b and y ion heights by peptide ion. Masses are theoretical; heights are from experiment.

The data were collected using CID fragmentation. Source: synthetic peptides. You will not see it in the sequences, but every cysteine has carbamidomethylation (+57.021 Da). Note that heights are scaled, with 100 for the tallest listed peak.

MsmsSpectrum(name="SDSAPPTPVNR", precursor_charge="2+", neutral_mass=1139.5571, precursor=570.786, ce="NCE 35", peaks={
    175.119: (1, "y1"),
    203.066: (1, "b2"),
    289.162: (1, "y2"),
    290.098: (2, "b3"),
    293.669: (1, "y5^2+"),
    342.195: (1, "y6^2+"),
    361.135: (8, "b4"),
    388.230: (1, "y3"),
    390.722: (100, "y7^2+"),
    426.240: (2, "y8^2+"),
    458.188: (2, "b5"),
    469.756: (2, "y9^2+"),
    485.283: (9, "y4"),
    527.270: (1, "y10^2+"),
    555.241: (1, "b6"),
    586.331: (1, "y5"),
    656.289: (7, "b7"),
    683.383: (6, "y6"),
    753.341: (1, "b8"),
    780.436: (44, "y7"),
    851.473: (1, "y8"),
    852.410: (1, "b9"),
    938.505: (1, "y9"),
    966.453: (1, "b10")
})

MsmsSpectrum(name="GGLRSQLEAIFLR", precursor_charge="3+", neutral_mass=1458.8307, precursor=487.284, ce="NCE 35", peaks={
    175.119: (3, "y1"),
    218.139: (1, "y3^2+"),
    228.134: (1, "b3"),
    236.137: (1, "b5^2+"),
    274.681: (7, "y4^2+"),
    288.203: (17, "y2"),
    300.167: (3, "b6^2+"),
    310.200: (9, "y5^2+"),
    356.709: (28, "b7^2+"),
    374.721: (7, "y6^2+"),
    384.235: (5, "b4"),
    431.263: (14, "y7^2+"),
    435.271: (100, "y3"),
    456.749: (84, "b9^2+"),
    471.267: (1, "b5"),
    495.293: (2, "y8^2+"),
    513.291: (74, "b10^2+"),
    538.809: (1, "y9^2+"),
    548.355: (57, "y4"),
    586.825: (12, "b11^2+"),
    599.326: (14, "b6"),
    616.859: (2, "y10^2+"),
    619.393: (75, "y5"),
    643.367: (7, "b12^2+"),
    673.401: (4, "y11^2+"),
    701.912: (1, "y12^2+"),
    712.410: (16, "b7"),
    748.435: (26, "y6"),
    841.453: (10, "b8"),
    861.519: (3, "y7"),
    912.490: (20, "b9"),
    989.578: (1, "y8"),
    1025.574: (1, "b10"),
    1172.642: (1, "b11")
})

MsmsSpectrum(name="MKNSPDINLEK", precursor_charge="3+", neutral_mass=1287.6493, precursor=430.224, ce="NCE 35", peaks={
    147.113: (7, "y1"),
    195.123: (1, "y3^2+"),
    231.112: (2, "b4^2+"),
    252.145: (4, "y4^2+"),
    260.143: (4, "b2"),
    276.155: (8, "y2"),
    279.639: (4, "b5^2+"),
    308.687: (20, "y5^2+"),
    337.152: (36, "b6^2+"),
    366.200: (1, "y6^2+"),
    374.186: (3, "b3"),
    389.239: (28, "y3"),
    393.694: (20, "b7^2+"),
    414.727: (97, "y7^2+"),
    450.716: (7, "b8^2+"),
    458.243: (4, "y8^2+"),
    461.218: (13, "b4"),
    503.282: (87, "y4"),
    507.258: (8, "b9^2+"),
    515.264: (6, "y9^2+"),
    558.270: (4, "b5"),
    571.779: (20, "b10^2+"),
    579.312: (100, "y10^2+"),
    616.366: (48, "y5"),
    673.297: (28, "b6"),
    731.393: (18, "y6"),
    786.381: (4, "b7"),
    828.446: (5, "y7"),
    900.424: (1, "b8"),
    915.478: (1, "y8"),
    1013.508: (1, "b9"),
    1029.521: (3, "y9")
})

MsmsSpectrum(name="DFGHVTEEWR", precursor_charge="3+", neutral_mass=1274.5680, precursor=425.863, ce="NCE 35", peaks={
    175.119: (4, "y1"),
    181.103: (1, "y2^2+"),
    229.095: (1, "b4^2+"),
    245.624: (1, "y3^2+"),
    263.103: (9, "b2"),
    278.629: (1, "b5^2+"),
    310.145: (1, "y4^2+"),
    320.124: (6, "b3"),
    329.153: (2, "b6^2+"),
    360.669: (2, "y5^2+"),
    361.198: (8, "y2"),
    393.674: (4, "b7^2+"),
    410.203: (2, "y6^2+"),
    457.183: (1, "b4"),
    458.196: (2, "b8^2+"),
    478.733: (1, "y7^2+"),
    490.241: (9, "y3"),
    507.244: (100, "y8^2+"),
    551.235: (1, "b9^2+"),
    556.251: (1, "b5"),
    580.778: (2, "y9^2+"),
    619.283: (4, "y4"),
    657.299: (1, "b6"),
    720.331: (2, "y5"),
    786.342: (1, "b7"),
    819.400: (1, "y6"),
    915.384: (1, "b8")
})

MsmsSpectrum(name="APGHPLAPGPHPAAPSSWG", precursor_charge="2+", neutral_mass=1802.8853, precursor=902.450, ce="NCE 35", peaks={
    262.119: (1, "y2"),
    349.151: (2, "y3"),
    363.178: (23, "b4"),
    436.183: (2, "y4"),
    448.243: (1, "b10^2+"),
    455.214: (1, "y9^2+"),
    460.230: (1, "b5"),
    516.772: (3, "b11^2+"),
    532.251: (1, "y11^2+"),
    533.235: (39, "y5"),
    565.299: (1, "b12^2+"),
    573.314: (15, "b6"),
    580.778: (1, "y12^2+"),
    600.817: (5, "b13^2+"),
    604.273: (13, "y6"),
    616.296: (8, "y13^2+"),
    636.336: (12, "b14^2+"),
    644.352: (46, "b7"),
    672.838: (1, "y14^2+"),
    675.310: (1, "y7"),
    684.862: (5, "b15^2+"),
    721.365: (27, "y15^2+"),
    728.378: (6, "b16^2+"),
    741.404: (3, "b8"),
    772.362: (67, "y8"),
    789.894: (31, "y16^2+"),
    798.426: (4, "b9"),
    818.405: (52, "y17^2+"),
    864.934: (47, "b18^2+"),
    866.931: (22, "y18^2+"),
    895.478: (1, "b10"),
    909.421: (7, "y9"),
    1006.474: (5, "y10"),
    1032.537: (62, "b11"),
    1063.496: (7, "y11"),
    1129.590: (3, "b12"),
    1160.548: (96, "y12"),
    1200.627: (21, "b13"),
    1231.585: (27, "y13"),
    1271.664: (61, "b14"),
    1344.670: (7, "y14"),
    1368.717: (1, "b15"),
    1441.722: (100, "y15"),
    1455.749: (1, "b16"),
    1542.781: (1, "b17"),
    1578.781: (1, "y16"),
    1635.803: (3, "y17")
})

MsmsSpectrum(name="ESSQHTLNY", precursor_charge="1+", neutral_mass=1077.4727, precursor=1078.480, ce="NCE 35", peaks={
    304.114: (1, "b3"),
    409.208: (1, "y3"),
    432.173: (1, "b4"),
    510.256: (1, "y4"),
    569.231: (26, "b5"),
    647.315: (36, "y5"),
    670.279: (47, "b6"),
    775.373: (4, "y6"),
    783.363: (85, "b7"),
    862.405: (21, "y7"),
    897.406: (100, "b8"),
    949.437: (15, "y8")
})

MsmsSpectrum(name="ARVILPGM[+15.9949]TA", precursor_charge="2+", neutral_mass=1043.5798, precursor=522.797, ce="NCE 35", peaks={
    191.103: (4, "y2"),
    228.146: (1, "b2"),
    277.195: (1, "b5^2+"),
    327.214: (2, "b3"),
    338.138: (1, "y3"),
    354.232: (1, "b7^2+"),
    395.159: (1, "y4"),
    427.749: (5, "b8^2+"),
    440.298: (24, "b4"),
    478.273: (29, "b9^2+"),
    487.279: (1, "y9^2+"),
    492.212: (92, "y5"),
    553.382: (100, "b5"),
    605.296: (24, "y6"),
    650.435: (2, "b6"),
    707.456: (1, "b7"),
    718.380: (1, "y7"),
    817.449: (1, "y8"),
    854.492: (11, "b8"),
    955.539: (1, "b9"),
    973.550: (1, "y9")
})

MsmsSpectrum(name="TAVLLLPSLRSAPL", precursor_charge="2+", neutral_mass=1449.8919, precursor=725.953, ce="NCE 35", peaks={
    229.155: (18, "y2"),
    272.160: (3, "b3"),
    300.192: (1, "y3"),
    372.224: (1, "y7^2+"),
    385.245: (6, "b4"),
    387.224: (1, "y4"),
    420.751: (1, "y8^2+"),
    477.293: (1, "y9^2+"),
    498.329: (22, "b5"),
    533.835: (1, "y10^2+"),
    543.325: (23, "y5"),
    576.361: (4, "b11^2+"),
    590.377: (8, "y11^2+"),
    611.413: (58, "b6"),
    639.911: (8, "y12^2+"),
    656.409: (11, "y6"),
    660.406: (37, "b13^2+"),
    675.429: (5, "y13^2+"),
    708.465: (34, "b7"),
    743.441: (4, "y7"),
    795.497: (5, "b8"),
    840.494: (100, "y8"),
    908.582: (19, "b9"),
    953.578: (30, "y9"),
    1064.683: (5, "b10"),
    1066.662: (7, "y10"),
    1151.715: (2, "b11"),
    1179.746: (2, "y11"),
    1222.752: (55, "b12"),
    1278.814: (1, "y12"),
    1319.805: (1, "b13")
})

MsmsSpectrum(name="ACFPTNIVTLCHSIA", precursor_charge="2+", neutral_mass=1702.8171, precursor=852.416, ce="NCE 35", peaks={
    232.075: (1, "b2"),
    290.171: (1, "y3"),
    379.143: (11, "b3"),
    401.200: (1, "y7^2+"),
    427.230: (5, "y4"),
    476.196: (1, "b4"),
    507.276: (1, "y9^2+"),
    564.298: (1, "y10^2+"),
    577.244: (2, "b5"),
    587.261: (20, "y5"),
    614.821: (1, "y11^2+"),
    663.348: (21, "y12^2+"),
    691.287: (4, "b6"),
    700.345: (16, "y6"),
    707.834: (3, "b12^2+"),
    736.882: (80, "y13^2+"),
    751.350: (12, "b13^2+"),
    801.392: (68, "y7"),
    804.371: (27, "b7"),
    807.892: (78, "b14^2+"),
    816.897: (3, "y14^2+"),
    900.461: (55, "y8"),
    903.439: (27, "b8"),
    1004.487: (9, "b9"),
    1013.545: (12, "y9"),
    1117.571: (14, "b10"),
    1127.588: (11, "y10"),
    1228.635: (5, "y11"),
    1277.602: (5, "b11"),
    1325.688: (100, "y12"),
    1414.661: (2, "b12"),
    1472.757: (19, "y13"),
    1501.693: (1, "b13")
})

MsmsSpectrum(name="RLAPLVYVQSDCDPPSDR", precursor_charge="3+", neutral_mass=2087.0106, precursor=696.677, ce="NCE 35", peaks={
    237.619: (1, "y4^2+"),
    270.192: (1, "b2"),
    276.187: (1, "b5^2+"),
    286.145: (44, "y5^2+"),
    290.146: (6, "y2"),
    325.721: (1, "b6^2+"),
    341.230: (6, "b3"),
    343.659: (1, "y6^2+"),
    377.178: (3, "y3"),
    407.253: (15, "b7^2+"),
    423.674: (7, "y7^2+"),
    438.282: (1, "b4"),
    456.787: (44, "b8^2+"),
    474.231: (22, "y4"),
    481.188: (4, "y8^2+"),
    520.816: (13, "b9^2+"),
    524.704: (22, "y9^2+"),
    551.366: (6, "b5"),
    564.332: (24, "b10^2+"),
    571.283: (81, "y5"),
    588.733: (20, "y10^2+"),
    621.846: (19, "b11^2+"),
    638.267: (19, "y11^2+"),
    650.435: (51, "b6"),
    686.310: (23, "y6"),
    701.861: (2, "b12^2+"),
    719.799: (14, "y12^2+"),
    759.375: (100, "b13^2+"),
    769.333: (2, "y13^2+"),
    807.901: (25, "b14^2+"),
    813.498: (49, "b7"),
    846.341: (18, "y7"),
    856.427: (7, "b15^2+"),
    874.401: (5, "y15^2+"),
    909.920: (1, "y16^2+"),
    912.567: (24, "b8"),
    961.368: (26, "y8"),
    966.462: (1, "y17^2+"),
    1040.625: (17, "b9"),
    1048.400: (34, "y9"),
    1127.657: (2, "b10"),
    1176.459: (15, "y10"),
    1242.684: (3, "b11"),
    1275.527: (2, "y11"),
    1402.715: (1, "b12"),
    1438.590: (1, "y12"),
    1517.742: (16, "b13")
})

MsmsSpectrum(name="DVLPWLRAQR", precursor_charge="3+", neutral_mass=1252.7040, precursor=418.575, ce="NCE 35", peaks={
    152.092: (1, "y2^2+"),
    175.119: (16, "y1"),
    215.103: (32, "b2"),
    303.178: (1, "y2"),
    322.204: (1, "y5^2+"),
    328.187: (14, "b3"),
    374.215: (5, "y3"),
    425.239: (1, "b4"),
    440.756: (1, "b7^2+"),
    463.770: (54, "y7^2+"),
    476.274: (1, "b8^2+"),
    520.312: (100, "y8^2+"),
    530.316: (1, "y4"),
    540.303: (1, "b9^2+"),
    611.319: (1, "b5"),
    724.403: (1, "b6")
})

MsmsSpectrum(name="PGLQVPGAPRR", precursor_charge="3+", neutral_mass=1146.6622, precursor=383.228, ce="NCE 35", peaks={
    155.081: (15, "b2"),
    166.114: (1, "y2^2+"),
    175.119: (3, "y1"),
    214.640: (3, "y3^2+"),
    250.159: (1, "y4^2+"),
    268.166: (7, "b3"),
    278.669: (1, "y5^2+"),
    327.196: (32, "y6^2+"),
    331.220: (1, "y2"),
    396.224: (5, "b4"),
    428.273: (5, "y3"),
    440.759: (30, "y8^2+"),
    487.283: (3, "b10^2+"),
    495.293: (5, "b5"),
    497.301: (60, "y9^2+"),
    499.310: (1, "y4"),
    525.812: (100, "y10^2+"),
    556.331: (1, "y5"),
    592.345: (1, "b6"),
    649.367: (2, "b7"),
    653.384: (8, "y6"),
    720.404: (1, "b8"),
    752.453: (1, "y7"),
    817.457: (1, "b9"),
    880.511: (1, "y8")
})

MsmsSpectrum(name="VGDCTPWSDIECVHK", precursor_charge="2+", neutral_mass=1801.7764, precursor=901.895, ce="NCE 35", peaks={
    272.124: (3, "b3"),
    284.172: (4, "y2"),
    383.240: (2, "y3"),
    432.155: (2, "b4"),
    494.232: (3, "y8^2+"),
    533.202: (7, "b5"),
    543.271: (12, "y4"),
    587.271: (2, "y9^2+"),
    630.255: (5, "b6"),
    635.798: (5, "y10^2+"),
    672.313: (16, "y5"),
    686.322: (3, "y11^2+"),
    766.337: (12, "y12^2+"),
    785.397: (16, "y6"),
    816.334: (6, "b7"),
    823.851: (11, "y13^2+"),
    828.843: (13, "b14^2+"),
    852.361: (8, "y14^2+"),
    987.456: (25, "y8"),
    1018.393: (11, "b9"),
    1131.478: (3, "b10"),
    1173.536: (7, "y9"),
    1260.520: (7, "b11"),
    1270.589: (100, "y10"),
    1371.636: (11, "y11"),
    1420.551: (2, "b12"),
    1519.619: (4, "b13"),
    1531.667: (1, "y12"),
    1656.678: (4, "b14")
})

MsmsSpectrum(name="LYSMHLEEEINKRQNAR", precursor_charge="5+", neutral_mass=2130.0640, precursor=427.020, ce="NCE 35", peaks={
    175.119: (1, "y1"),
    215.458: (1, "y5^3+"),
    246.156: (1, "y2"),
    258.156: (2, "y6^3+"),
    277.155: (37, "b2"),
    296.170: (3, "y7^3+"),
    316.647: (7, "b5^2+"),
    322.683: (3, "y5^2+"),
    333.865: (39, "y8^3+"),
    360.199: (1, "y3"),
    364.187: (3, "b3"),
    373.189: (1, "b6^2+"),
    386.730: (6, "y6^2+"),
    419.893: (2, "y10^3+"),
    437.710: (1, "b7^2+"),
    443.752: (29, "y7^2+"),
    488.258: (2, "y4"),
    495.227: (7, "b4"),
    496.578: (34, "b12^3+"),
    546.289: (100, "y13^3+"),
    548.612: (1, "b13^3+"),
    564.815: (9, "y9^2+"),
    566.753: (5, "b9^2+"),
    589.969: (20, "y14^3+"),
    618.979: (27, "y15^3+"),
    629.312: (9, "b15^3+"),
    629.337: (9, "y10^2+"),
    632.286: (3, "b5"),
    644.359: (1, "y5"),
    652.991: (1, "b16^3+"),
    673.334: (1, "y16^3+"),
    680.316: (1, "b11^2+"),
    693.858: (9, "y11^2+"),
    744.364: (1, "b12^2+"),
    745.370: (1, "b6"),
    750.400: (6, "y12^2+"),
    772.454: (1, "y6"),
    818.929: (1, "y13^2+"),
    822.414: (1, "b13^2+"),
    874.413: (1, "b7"),
    943.465: (1, "b15^2+"),
    1003.455: (1, "b8"),
    1132.498: (1, "b9")
})